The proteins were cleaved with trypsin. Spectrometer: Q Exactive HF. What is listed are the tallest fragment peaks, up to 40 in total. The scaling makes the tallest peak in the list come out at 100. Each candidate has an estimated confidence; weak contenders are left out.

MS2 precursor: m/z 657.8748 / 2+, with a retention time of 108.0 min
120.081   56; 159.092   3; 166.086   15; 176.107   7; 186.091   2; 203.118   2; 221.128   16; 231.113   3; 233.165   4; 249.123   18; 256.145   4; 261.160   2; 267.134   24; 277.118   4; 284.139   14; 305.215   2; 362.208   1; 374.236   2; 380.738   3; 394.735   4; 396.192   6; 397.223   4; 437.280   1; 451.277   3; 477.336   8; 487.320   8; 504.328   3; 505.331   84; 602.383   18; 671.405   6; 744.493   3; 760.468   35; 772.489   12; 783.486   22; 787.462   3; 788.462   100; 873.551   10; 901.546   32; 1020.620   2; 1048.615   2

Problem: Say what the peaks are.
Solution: {"166.086": "y1", "267.134": "y2", "505.331": "b2", "602.383": "b3", "788.462": "b4", "901.546": "b5", "1048.615": "b6", "249.123": "y2-H2O", "396.192": "y3-H2O", "487.320": "b2-H2O", "477.336": "a2", "760.468": "a4", "873.551": "a5", "1020.620": "a6", "233.165": "int LF-CO", "256.145": "int PW-CO", "261.160": "int LF", "284.139": "int PW", "362.208": "int LFT", "397.223": "int LPW", "120.081": "imm(F)", "159.092": "imm(W)", "305.215": "cleaved tag"}

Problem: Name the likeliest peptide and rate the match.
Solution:
* (tmtpro)-SLPWLFTF, probability 99%